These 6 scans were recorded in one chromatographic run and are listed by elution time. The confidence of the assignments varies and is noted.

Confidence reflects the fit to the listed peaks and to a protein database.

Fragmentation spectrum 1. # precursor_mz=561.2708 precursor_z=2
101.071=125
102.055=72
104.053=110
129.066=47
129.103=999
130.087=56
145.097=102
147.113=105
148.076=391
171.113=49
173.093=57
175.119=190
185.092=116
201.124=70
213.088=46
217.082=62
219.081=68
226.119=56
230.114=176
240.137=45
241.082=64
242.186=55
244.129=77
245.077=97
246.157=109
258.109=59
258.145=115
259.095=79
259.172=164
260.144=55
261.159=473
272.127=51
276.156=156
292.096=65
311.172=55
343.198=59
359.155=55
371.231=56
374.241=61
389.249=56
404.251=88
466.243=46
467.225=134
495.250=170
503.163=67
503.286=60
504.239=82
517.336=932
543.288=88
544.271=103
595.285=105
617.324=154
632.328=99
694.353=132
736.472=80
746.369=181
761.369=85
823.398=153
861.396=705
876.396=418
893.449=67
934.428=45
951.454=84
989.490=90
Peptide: MKDELEEAR picked at isotope +1, probability 99%
Mods: none
Explained intensity: 21%
Source protein: Eukaryotic translation initiation factor 4 gamma 1 (EIF4G1, A0A8V0Z8Y0)
Assigned peaks:
101.071=125 "?"
102.055=72 "imm. E"
104.053=110 "imm. M"
129.066=47 "?"
129.103=999 "?"
130.087=56 "?"
145.097=102 "?"
147.113=105 "?"
148.076=391 "?"
171.113=49 "?"
173.093=57 "?"
175.119=190 "y1"
185.092=116 "?"
201.124=70 "?"
213.088=46 "?"
217.082=62 "?"
219.081=68 "?"
226.119=56 "?"
230.114=176 "?"
240.137=45 "?"
241.082=64 "?"
242.186=55 "?"
244.129=77 "?"
245.077=97 "?"
246.157=109 "y2"
258.109=59 "?"
258.145=115 "?"
259.095=79 "?"
259.172=164 "?"
260.144=55 "b2"
261.159=473 "?"
272.127=51 "?"
276.156=156 "?"
292.096=65 "?"
311.172=55 "?"
343.198=59 "?"
359.155=55 "?"
371.231=56 "?"
374.241=61 "?"
389.249=56 "?"
404.251=88 "?"
466.243=46 "?"
467.225=134 "?"
495.250=170 "y8²⁺"
503.163=67 "?"
503.286=60 "?"
504.239=82 "y4"
517.336=932 "?"
543.288=88 "?"
544.271=103 "?"
595.285=105 "?"
617.324=154 "y5"
632.328=99 "?"
694.353=132 "?"
736.472=80 "?"
746.369=181 "y6"
761.369=85 "?"
823.398=153 "?"
861.396=705 "y7"
876.396=418 "?"
893.449=67 "?"
934.428=45 "?"
951.454=84 "?"
989.490=90 "y8"

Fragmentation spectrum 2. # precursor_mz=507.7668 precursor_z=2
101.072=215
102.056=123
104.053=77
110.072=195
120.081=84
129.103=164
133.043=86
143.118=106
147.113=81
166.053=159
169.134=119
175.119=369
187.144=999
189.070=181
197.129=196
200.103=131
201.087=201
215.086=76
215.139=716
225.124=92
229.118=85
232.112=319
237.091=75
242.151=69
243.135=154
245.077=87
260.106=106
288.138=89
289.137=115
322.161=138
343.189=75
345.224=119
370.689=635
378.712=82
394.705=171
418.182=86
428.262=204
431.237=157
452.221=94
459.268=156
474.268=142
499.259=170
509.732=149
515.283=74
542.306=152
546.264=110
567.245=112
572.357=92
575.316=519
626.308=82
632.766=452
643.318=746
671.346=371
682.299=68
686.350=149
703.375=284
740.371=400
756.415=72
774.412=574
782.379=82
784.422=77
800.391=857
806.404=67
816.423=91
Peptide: TLEENPGVR, probability 99%
Mods: none
Explained intensity: 31%
Cleavage: one end was not made by the enzyme
Assigned peaks:
101.072=215 "?"
102.056=123 "imm. E"
104.053=77 "?"
110.072=195 "?"
120.081=84 "?"
129.103=164 "?"
133.043=86 "?"
143.118=106 "?"
147.113=81 "?"
166.053=159 "?"
169.134=119 "?"
175.119=369 "y1"
187.144=999 "a2"
189.070=181 "?"
197.129=196 "b2-H2O"
200.103=131 "?"
201.087=201 "?"
215.086=76 "?"
215.139=716 "b2"
225.124=92 "?"
229.118=85 "?"
232.112=319 "?"
237.091=75 "?"
242.151=69 "?"
243.135=154 "?"
245.077=87 "?"
260.106=106 "?"
288.138=89 "?"
289.137=115 "?"
322.161=138 "?"
343.189=75 "?"
345.224=119 "?"
370.689=635 "?"
378.712=82 "?"
394.705=171 "?"
418.182=86 "?"
428.262=204 "y4"
431.237=157 "?"
452.221=94 "?"
459.268=156 "?"
474.268=142 "?"
499.259=170 "?"
509.732=149 "?"
515.283=74 "?"
542.306=152 "y5"
546.264=110 "?"
567.245=112 "?"
572.357=92 "?"
575.316=519 "?"
626.308=82 "?"
632.766=452 "?"
643.318=746 "?"
671.346=371 "y6"
682.299=68 "?"
686.350=149 "?"
703.375=284 "?"
740.371=400 "?"
756.415=72 "?"
774.412=574 "?"
782.379=82 "y7-H2O"
784.422=77 "?"
800.391=857 "y7"
806.404=67 "?"
816.423=91 "?"

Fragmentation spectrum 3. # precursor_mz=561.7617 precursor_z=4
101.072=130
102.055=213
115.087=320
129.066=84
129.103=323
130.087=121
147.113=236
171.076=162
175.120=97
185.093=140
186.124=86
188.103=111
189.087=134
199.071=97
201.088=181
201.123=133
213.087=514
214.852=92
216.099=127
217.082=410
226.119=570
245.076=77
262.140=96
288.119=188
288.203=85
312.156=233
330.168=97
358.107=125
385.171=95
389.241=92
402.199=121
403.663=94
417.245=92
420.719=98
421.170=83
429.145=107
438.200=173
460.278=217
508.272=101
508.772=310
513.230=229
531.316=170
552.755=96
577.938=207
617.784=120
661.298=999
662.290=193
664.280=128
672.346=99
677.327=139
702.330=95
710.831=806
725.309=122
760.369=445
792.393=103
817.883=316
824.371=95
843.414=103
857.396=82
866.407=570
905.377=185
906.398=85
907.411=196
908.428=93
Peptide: TDAPQPDVVSDEREEEK[+57.0215]DK, probability 50% or TDAPQPDVVSDE[+57.0215]REEEKDK, probability 5% or TDAPQPDVVSDERE[+57.0215]EEKDK, probability 5% or TDAPQPDVVSDEREE[+57.0215]EKDK, probability 5% or none of these, probability 35%
Positional isomers that this scan does not fully resolve.
Assigned peaks under the best match:
101.072=130 "imm. Q"
102.055=213 "imm. E"
115.087=320 "?"
129.066=84 "?"
129.103=323 "y1-H2O"
130.087=121 "y1-NH3"
147.113=236 "y1"
171.076=162 "?"
175.120=97 "?"
185.093=140 "PD-CO internal"
186.124=86 "?"
188.103=111 "?"
189.087=134 "a2"
199.071=97 "b2-H2O"
201.088=181 "?"
201.123=133 "?"
213.087=514 "PD internal"
214.852=92 "?"
216.099=127 "?"
217.082=410 "b2"
226.119=570 "PQ internal"
245.076=77 "DE internal"
262.140=96 "y2"
288.119=188 "b3"
288.203=85 "?"
312.156=233 "PDV internal"
330.168=97 "?"
358.107=125 "?"
385.171=95 "b4"
389.241=92 "?"
402.199=121 "?"
403.663=94 "?"
417.245=92 "?"
420.719=98 "?"
421.170=83 "?"
429.145=107 "?"
438.200=173 "PQPD internal"
460.278=217 "?"
508.272=101 "?"
508.772=310 "?"
513.230=229 "b5"
531.316=170 "?"
552.755=96 "?"
577.938=207 "y14³⁺"
617.784=120 "y9²⁺"
661.298=999 "y10²⁺"
662.290=193 "?"
664.280=128 "?"
672.346=99 "?"
677.327=139 "?"
702.330=95 "?"
710.831=806 "y11²⁺"
725.309=122 "b7"
760.369=445 "y12²⁺"
792.393=103 "?"
817.883=316 "y13²⁺"
824.371=95 "b8"
843.414=103 "?"
857.396=82 "y14-H2O²⁺"
866.407=570 "y14²⁺"
905.377=185 "?"
906.398=85 "?"
907.411=196 "?"
908.428=93 "?"

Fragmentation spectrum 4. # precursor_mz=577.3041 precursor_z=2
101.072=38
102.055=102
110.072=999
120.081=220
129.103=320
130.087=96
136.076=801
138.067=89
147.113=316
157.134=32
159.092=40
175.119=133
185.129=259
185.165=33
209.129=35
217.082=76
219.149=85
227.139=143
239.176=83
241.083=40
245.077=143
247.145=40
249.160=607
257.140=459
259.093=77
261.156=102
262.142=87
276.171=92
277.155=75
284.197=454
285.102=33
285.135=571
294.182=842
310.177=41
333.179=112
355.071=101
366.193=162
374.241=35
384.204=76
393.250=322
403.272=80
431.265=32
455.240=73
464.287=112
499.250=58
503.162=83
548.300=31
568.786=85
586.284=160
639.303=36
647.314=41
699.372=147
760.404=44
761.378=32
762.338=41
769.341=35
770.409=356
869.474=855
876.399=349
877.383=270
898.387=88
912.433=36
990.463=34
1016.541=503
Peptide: no reliable match

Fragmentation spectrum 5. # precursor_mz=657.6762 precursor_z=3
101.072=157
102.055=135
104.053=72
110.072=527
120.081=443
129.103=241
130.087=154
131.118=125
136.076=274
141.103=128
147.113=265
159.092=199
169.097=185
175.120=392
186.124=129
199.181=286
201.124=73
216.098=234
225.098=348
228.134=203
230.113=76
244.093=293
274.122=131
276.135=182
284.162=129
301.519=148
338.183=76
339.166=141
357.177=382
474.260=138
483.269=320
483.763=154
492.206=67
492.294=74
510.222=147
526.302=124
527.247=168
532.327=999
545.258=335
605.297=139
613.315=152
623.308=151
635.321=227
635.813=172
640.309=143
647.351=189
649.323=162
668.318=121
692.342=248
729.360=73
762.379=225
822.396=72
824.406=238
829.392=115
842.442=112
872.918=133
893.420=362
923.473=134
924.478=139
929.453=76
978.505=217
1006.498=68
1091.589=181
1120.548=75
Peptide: ILK[+57.0215]TNHSNIMDDPFIR, probability 45% or ILKTNH[+57.0215]SNIMDDPFIR, probability 25% or none of these, probability 30%
Positional isomers that this scan does not fully resolve.
Assigned peaks under the best match:
101.072=157 "?"
102.055=135 "?"
104.053=72 "imm. M"
110.072=527 "imm. H"
120.081=443 "imm. F"
129.103=241 "?"
130.087=154 "?"
131.118=125 "?"
136.076=274 "?"
141.103=128 "?"
147.113=265 "?"
159.092=199 "?"
169.097=185 "?"
175.120=392 "y1"
186.124=129 "?"
199.181=286 "a2"
201.124=73 "?"
216.098=234 "?"
225.098=348 "?"
228.134=203 "?"
230.113=76 "?"
244.093=293 "?"
274.122=131 "?"
276.135=182 "?"
284.162=129 "?"
301.519=148 "?"
338.183=76 "?"
339.166=141 "?"
357.177=382 "?"
474.260=138 "b8-H2O²⁺"
483.269=320 "b8²⁺"
483.763=154 "?"
492.206=67 "?"
492.294=74 "?"
510.222=147 "?"
526.302=124 "?"
527.247=168 "?"
532.327=999 "y4"
545.258=335 "?"
605.297=139 "?"
613.315=152 "?"
623.308=151 "?"
635.321=227 "?"
635.813=172 "?"
640.309=143 "?"
647.351=189 "y5"
649.323=162 "?"
668.318=121 "?"
692.342=248 "?"
729.360=73 "?"
762.379=225 "y6"
822.396=72 "?"
824.406=238 "?"
829.392=115 "?"
842.442=112 "?"
872.918=133 "y14²⁺"
893.420=362 "y7"
923.473=134 "?"
924.478=139 "?"
929.453=76 "y15²⁺"
978.505=217 "?"
1006.498=68 "y8"
1091.589=181 "?"
1120.548=75 "y9"

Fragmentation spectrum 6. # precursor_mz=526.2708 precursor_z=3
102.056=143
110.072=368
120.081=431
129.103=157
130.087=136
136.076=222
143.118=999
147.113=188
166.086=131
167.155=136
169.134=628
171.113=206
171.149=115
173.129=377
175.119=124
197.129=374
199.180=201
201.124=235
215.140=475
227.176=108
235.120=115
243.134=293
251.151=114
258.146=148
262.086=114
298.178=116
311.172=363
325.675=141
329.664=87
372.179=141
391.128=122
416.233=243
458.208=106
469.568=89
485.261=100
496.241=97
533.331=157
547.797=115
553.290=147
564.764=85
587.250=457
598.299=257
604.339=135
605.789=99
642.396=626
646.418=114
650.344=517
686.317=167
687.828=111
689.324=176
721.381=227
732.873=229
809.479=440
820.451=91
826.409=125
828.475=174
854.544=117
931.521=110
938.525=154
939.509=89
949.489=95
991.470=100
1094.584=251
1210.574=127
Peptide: GIPVTC[+57.0215]EVAPHHLF, probability 70% or GLPVTC[+57.0215]EVAPHHLF, probability 30%
Leucine and isoleucine cannot be told apart here.
Assigned peaks under the best match:
102.056=143 "imm. E"
110.072=368 "imm. H"
120.081=431 "imm. F"
129.103=157 "?"
130.087=136 "?"
136.076=222 "?"
143.118=999 "a2"
147.113=188 "?"
166.086=131 "y1"
167.155=136 "?"
169.134=628 "?"
171.113=206 "b2"
171.149=115 "?"
173.129=377 "?"
175.119=124 "?"
197.129=374 "?"
199.180=201 "?"
201.124=235 "?"
215.140=475 "?"
227.176=108 "?"
235.120=115 "?"
243.134=293 "?"
251.151=114 "?"
258.146=148 "?"
262.086=114 "?"
298.178=116 "PVT internal"
311.172=363 "?"
325.675=141 "y5²⁺"
329.664=87 "?"
372.179=141 "PHH internal"
391.128=122 "TC[+57.0215]E internal"
416.233=243 "y3"
458.208=106 "PVTC[+57.0215] internal"
469.568=89 "y12³⁺"
485.261=100 "PHHL internal"
496.241=97 "?"
533.331=157 "?"
547.797=115 "?"
553.290=147 "y4"
564.764=85 "?"
587.250=457 "PVTC[+57.0215]E internal"
598.299=257 "?"
604.339=135 "?"
605.789=99 "y10²⁺"
642.396=626 "?"
646.418=114 "?"
650.344=517 "y5"
686.317=167 "PVTC[+57.0215]EV internal"
687.828=111 "?"
689.324=176 "?"
721.381=227 "y6"
732.873=229 "?"
809.479=440 "?"
820.451=91 "y7"
826.409=125 "?"
828.475=174 "?"
854.544=117 "?"
931.521=110 "?"
938.525=154 "?"
939.509=89 "?"
949.489=95 "y8"
991.470=100 "?"
1094.584=251 "?"
1210.574=127 "y10"

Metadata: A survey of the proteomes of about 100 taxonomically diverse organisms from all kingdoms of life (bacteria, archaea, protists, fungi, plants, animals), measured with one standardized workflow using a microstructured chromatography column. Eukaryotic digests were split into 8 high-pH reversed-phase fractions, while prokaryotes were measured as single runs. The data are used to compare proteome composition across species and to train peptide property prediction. Experimental condition: organism: Gallus gallus; fraction: high-pH fraction 7. Cleavage enzyme: trypsin. Acquired on Q Exactive with HCD.